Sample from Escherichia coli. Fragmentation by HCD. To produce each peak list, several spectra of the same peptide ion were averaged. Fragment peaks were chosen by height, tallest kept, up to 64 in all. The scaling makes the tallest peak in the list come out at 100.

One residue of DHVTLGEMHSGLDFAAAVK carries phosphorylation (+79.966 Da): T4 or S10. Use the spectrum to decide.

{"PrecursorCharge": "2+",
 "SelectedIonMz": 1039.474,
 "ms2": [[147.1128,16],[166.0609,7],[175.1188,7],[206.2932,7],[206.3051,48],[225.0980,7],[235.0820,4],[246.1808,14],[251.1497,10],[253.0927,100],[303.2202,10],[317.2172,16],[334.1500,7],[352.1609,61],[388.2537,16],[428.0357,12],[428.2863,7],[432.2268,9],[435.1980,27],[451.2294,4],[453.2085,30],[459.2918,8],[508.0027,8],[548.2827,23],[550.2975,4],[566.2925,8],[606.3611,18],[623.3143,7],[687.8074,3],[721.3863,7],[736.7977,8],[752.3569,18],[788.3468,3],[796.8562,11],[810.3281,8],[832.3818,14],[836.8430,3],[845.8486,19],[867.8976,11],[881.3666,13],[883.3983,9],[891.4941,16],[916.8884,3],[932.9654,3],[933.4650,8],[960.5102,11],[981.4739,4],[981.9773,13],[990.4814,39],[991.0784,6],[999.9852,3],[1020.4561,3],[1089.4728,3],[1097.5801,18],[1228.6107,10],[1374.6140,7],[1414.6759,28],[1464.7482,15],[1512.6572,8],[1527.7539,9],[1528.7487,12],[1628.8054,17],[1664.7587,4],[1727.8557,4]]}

DHVTLGEMHS(ph)GLDFAAAVK, with S10 as the site. A modification at S10 accounts for b4 at 453.2085, b7 at 752.3569 and b8 at 883.3983, whereas one at T4 does not.

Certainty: 0.99
Assigned peaks:
y1: 147.1128
y2: 246.1808
y3: 317.2172
y4: 388.2537
y5: 459.2918
y6: 606.3611
y7: 721.3863
y9: 891.4941
y14: 1512.6572
b2: 253.0927
b3: 352.1609
b4: 453.2085
b5: 566.2925
b6: 623.3143
b7: 752.3569
b8: 883.3983
b9: 1020.4561
b13++: 736.7977
b14++: 810.3281
b15++: 845.8486
b16++: 881.3666
b17++: 916.8884
y10-H3PO4: 960.5102
y11-H3PO4: 1097.5801
y12-H3PO4: 1228.6107
y14-H3PO4: 1414.6759
y15-H3PO4: 1527.7539
y16-H3PO4: 1628.8054
y18-H3PO4++: 932.9654
b2-H2O: 235.0820
b3-H2O: 334.1500
b4-H2O: 435.1980
b5-H2O: 548.2827
b10-H3PO4: 1089.4728
b13-H3PO4: 1374.6140
b13-H3PO4++: 687.8074
b15-H3PO4++: 796.8562
b15-H2O++: 836.8430
b16-H3PO4++: 832.3818
b17-H3PO4++: 867.8976
a2: 225.0980
parent-H3PO4++: 990.4814
y15-H3PO4 isotope: 1528.7487